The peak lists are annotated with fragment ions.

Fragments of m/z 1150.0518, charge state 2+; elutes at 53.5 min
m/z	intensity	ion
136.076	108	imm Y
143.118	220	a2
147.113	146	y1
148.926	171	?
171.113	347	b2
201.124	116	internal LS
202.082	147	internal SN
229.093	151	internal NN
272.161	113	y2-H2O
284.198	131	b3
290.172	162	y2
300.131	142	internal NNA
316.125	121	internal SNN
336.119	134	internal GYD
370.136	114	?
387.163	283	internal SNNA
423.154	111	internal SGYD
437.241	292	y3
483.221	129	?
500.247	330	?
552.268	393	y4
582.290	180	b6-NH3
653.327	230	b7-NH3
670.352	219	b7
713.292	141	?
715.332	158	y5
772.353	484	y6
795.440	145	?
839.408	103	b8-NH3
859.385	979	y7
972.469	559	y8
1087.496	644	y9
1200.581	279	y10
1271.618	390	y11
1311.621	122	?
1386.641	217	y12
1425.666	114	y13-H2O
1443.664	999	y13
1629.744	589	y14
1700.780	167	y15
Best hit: AVLSNNAWGDALDISGYDFE(+14.02)K
ID confidence: fairly confident, 90%
Alternatives: none in contention
PTMs: methylation on E20
Elemental formula: C103H151N25O35
Theoretical neutral mass: 2298.0804 Da
Precursor error: +3.7 ppm
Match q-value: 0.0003
Observed mass: 2298.089 Da
Residues whose order the peaks leave open: A1-V2, S4-N6

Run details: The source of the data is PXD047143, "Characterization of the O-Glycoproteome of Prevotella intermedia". The sample analysed here came from Prevotella intermedia ATCC 25611 = DSM 20706. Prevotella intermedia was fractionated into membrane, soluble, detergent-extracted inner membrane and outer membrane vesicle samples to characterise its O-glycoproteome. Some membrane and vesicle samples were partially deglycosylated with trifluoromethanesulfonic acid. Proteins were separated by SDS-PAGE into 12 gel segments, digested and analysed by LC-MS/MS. Experimental condition: strain: ATCC 25611. Proteolysis: trypsin. These spectra were measured on Orbitrap Fusion Lumos.